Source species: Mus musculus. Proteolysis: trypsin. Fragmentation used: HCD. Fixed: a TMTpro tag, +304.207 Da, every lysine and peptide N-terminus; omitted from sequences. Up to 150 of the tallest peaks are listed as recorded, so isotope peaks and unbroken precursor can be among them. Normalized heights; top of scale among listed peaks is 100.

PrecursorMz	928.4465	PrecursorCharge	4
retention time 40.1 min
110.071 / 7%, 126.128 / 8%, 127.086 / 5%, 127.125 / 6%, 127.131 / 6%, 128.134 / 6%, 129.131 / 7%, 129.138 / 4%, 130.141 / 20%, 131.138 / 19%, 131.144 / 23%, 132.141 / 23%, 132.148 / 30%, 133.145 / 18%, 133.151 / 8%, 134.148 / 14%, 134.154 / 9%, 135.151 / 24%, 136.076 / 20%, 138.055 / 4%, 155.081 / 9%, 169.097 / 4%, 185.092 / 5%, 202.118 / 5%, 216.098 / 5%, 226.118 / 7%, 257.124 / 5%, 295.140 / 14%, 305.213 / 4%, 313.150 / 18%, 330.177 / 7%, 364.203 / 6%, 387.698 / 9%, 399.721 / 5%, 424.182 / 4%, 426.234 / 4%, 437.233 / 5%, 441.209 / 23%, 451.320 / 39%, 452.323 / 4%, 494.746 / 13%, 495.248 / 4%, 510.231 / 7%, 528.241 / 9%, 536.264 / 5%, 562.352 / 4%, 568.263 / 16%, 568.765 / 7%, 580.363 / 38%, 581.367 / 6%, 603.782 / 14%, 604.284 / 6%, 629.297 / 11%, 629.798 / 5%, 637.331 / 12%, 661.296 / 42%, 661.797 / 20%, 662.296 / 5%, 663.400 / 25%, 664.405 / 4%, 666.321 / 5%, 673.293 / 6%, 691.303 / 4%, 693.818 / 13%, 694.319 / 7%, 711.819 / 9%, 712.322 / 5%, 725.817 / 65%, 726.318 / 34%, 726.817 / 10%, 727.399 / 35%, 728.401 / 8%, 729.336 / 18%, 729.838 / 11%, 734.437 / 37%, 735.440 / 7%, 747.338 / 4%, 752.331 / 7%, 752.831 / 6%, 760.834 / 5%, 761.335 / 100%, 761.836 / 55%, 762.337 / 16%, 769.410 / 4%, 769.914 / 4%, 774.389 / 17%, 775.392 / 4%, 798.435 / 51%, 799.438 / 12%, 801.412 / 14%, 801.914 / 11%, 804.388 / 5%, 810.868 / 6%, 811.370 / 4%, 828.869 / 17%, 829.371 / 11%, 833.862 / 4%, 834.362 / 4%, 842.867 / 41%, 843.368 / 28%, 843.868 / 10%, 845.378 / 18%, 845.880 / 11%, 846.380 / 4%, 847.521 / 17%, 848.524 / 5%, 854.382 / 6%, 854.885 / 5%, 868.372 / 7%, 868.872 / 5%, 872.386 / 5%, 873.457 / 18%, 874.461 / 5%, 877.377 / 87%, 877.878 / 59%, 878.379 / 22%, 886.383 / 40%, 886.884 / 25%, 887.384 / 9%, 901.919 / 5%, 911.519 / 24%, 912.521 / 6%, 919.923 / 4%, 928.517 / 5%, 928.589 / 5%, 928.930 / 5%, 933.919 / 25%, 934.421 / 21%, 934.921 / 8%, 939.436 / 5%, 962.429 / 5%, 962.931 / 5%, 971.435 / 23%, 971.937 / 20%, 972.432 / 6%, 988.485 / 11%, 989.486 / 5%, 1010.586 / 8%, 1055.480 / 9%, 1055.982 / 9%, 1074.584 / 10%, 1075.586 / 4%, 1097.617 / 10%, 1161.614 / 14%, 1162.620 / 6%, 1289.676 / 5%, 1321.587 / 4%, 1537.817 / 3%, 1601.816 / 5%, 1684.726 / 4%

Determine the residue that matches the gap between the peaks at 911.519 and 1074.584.
Here the gap is 163.065, a match for tyrosine (Y) with its residue mass of 163.063.

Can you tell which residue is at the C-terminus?
Residue: lysine (K).

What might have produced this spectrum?
NSMHVDM(+15.99)ADEAYSIGPAPSQQSYLAM(+15.99)EK, probability 0.99

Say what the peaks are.
- imm. H, 110.07
- tag reporter, 126.13
- int(GP-28), 127.09
- tag reporter, 127.13
- tag reporter, 127.13
- tag reporter, 128.13
- tag reporter, 129.13
- tag reporter, 129.14
- tag reporter, 130.14
- tag reporter, 131.14
- tag reporter, 131.14
- tag reporter, 132.14
- tag reporter, 132.15
- tag reporter, 133.15
- tag reporter, 133.15
- tag reporter, 134.15
- tag reporter, 134.15
- tag reporter, 135.15
- imm. Y, 136.08
- int(GP), 155.08
- int(PA), 169.10
- int(PS), 185.09
- int(SQ), 216.10
- int(GPA), 226.12
- int(QQ), 257.12
- int(PSQ-18), 295.14
- cleaved tag, 305.21
- int(PSQ), 313.15
- y3^2, 364.20
- b4^2, 387.70
- y4^2, 399.72
- b5^2, 437.23
- int(PSQQ), 441.21
- y1, 451.32
- y1 13C, 452.32
- b6^2, 494.75
- b6^2 13C, 495.25
- int(PSQQS), 528.24
- y2-18, 562.35
- b7^2, 568.26
- b7^2 13C, 568.77
- y2, 580.36
- y2 13C, 581.37
- b8^2, 603.78
- b8^2 13C, 604.28
- b3, 637.33
- b9^2, 661.30
- b9^2 13C, 661.80
- b9^2 13C2, 662.30
- y3-64, 663.40
- y3-64 13C, 664.41
- int(PSQQSY), 691.30
- b10^2, 725.82
- b10^2 13C, 726.32
- b10^2 13C2, 726.82
- y3, 727.40
- y3 13C, 728.40
- y4-64, 734.44
- y4-64 13C, 735.44
- b11-18^2, 752.33
- b11-18^2 13C, 752.83
- b11^2, 761.34
- b11^2 13C, 761.84
- b11^2 13C2, 762.34
- y11-64^2, 769.41
- y11-64^2 13C, 769.91
- b4, 774.39
- b4 13C, 775.39
- y4, 798.44
- y4 13C, 799.44
- y11^2, 801.41
- y11^2 13C, 801.91
- b12-18^2, 833.86
- b12-18^2 13C, 834.36
- b12^2, 842.87
- b12^2 13C, 843.37
- b12^2 13C2, 843.87
- y5-64, 847.52
- y5-64 13C, 848.52
- b5, 873.46
- b5 13C, 874.46
- b13-18^2, 877.38
- b13-18^2 13C, 877.88
- b13-18^2 13C2, 878.38
- b13^2, 886.38
- b13^2 13C, 886.88
- b13^2 13C2, 887.38
- y5, 911.52
- y5 13C, 912.52
- b14-18^2, 933.92
- b14-18^2 13C, 934.42
- b14-18^2 13C2, 934.92
- b15-18^2, 962.43
- b15-18^2 13C, 962.93
- b15^2, 971.44
- b15^2 13C, 971.94
- b15^2 13C2, 972.43
- b6, 988.49
- b6 13C, 989.49
- y6-64, 1010.59
- b17^2, 1055.48
- b17^2 13C, 1055.98
- y6, 1074.58
- y6 13C, 1075.59
- y7-64, 1097.62
- y7, 1161.61
- y7 13C, 1162.62
- y8, 1289.68
- b9, 1321.59
- y11-64, 1537.82
- y11, 1601.82
- b12, 1684.73

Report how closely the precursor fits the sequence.
Error +0.3 ppm vs. calculated m/z 928.4463.